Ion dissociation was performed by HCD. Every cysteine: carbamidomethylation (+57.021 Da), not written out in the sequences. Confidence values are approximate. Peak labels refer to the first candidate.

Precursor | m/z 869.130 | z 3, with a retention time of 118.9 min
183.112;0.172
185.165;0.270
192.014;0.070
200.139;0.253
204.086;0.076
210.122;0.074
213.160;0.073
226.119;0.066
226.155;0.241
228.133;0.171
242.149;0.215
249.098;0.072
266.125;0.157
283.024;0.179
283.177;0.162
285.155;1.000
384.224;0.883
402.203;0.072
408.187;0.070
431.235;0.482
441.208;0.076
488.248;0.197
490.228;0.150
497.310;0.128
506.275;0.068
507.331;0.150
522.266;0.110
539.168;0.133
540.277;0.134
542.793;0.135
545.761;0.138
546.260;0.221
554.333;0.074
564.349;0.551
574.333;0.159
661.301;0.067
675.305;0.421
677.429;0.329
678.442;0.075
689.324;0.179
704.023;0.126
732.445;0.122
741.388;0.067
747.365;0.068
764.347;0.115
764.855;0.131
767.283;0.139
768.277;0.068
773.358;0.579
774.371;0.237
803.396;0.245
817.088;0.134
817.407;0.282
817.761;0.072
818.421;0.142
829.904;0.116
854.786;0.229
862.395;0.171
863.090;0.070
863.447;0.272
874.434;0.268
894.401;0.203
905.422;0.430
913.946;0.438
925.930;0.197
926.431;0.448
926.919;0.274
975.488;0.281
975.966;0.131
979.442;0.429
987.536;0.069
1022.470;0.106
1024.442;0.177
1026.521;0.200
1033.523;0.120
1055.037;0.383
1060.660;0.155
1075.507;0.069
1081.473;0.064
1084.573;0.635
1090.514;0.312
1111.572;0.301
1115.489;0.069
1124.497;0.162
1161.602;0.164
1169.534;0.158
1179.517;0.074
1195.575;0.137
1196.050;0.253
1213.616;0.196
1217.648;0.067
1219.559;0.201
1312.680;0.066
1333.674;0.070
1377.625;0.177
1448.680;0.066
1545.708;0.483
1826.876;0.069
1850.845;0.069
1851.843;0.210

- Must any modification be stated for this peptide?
  Affirmative: carbamylation on the N-terminus.

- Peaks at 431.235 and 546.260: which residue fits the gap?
  The distance between the peaks is 115.025, which fits the residue mass of aspartate (D), 115.027.

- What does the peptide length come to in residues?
  25 residues.

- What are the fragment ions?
  431.235  y4
546.260  y5 +D
675.305  y6 +E
803.396  y7 +K
402.203  y7^2
874.434  y8 +A
975.488  y9 +T
488.248  y9^2
1090.514  y10 +D
545.761  y10^2
1219.559  y11 +E
1377.625  y13 +GT
689.324  y13^2
1448.680  y14 +A
1545.708  y15 +P
773.358  y15^2
829.904  y16^2 +L
1826.876  y18 +PA
913.946  y18^2
1026.521  y20^2 +PK
1055.037  y21^2 +G
1111.572  y22^2 +L
741.388  y22^3
285.155  b2 +[+43.0058]-LQ
384.224  b3 +V
497.310  b4 +L
554.333  b5 +G
1060.660  b10
764.347  y15-18^2
764.855  y15-17^2
905.422  y18-17^2
863.447  p-17^3
185.165  internal VL-28
200.139  internal AK
213.160  internal VL
226.119  internal PAG
226.155  internal PK
228.133  internal QV
283.177  internal GPK
507.331  internal PKPAL

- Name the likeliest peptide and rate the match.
  [+43.0058]-LQVLGPKPALPAGTEDTAKEDAANR
Estimated confidence: strong
Other contenders: none found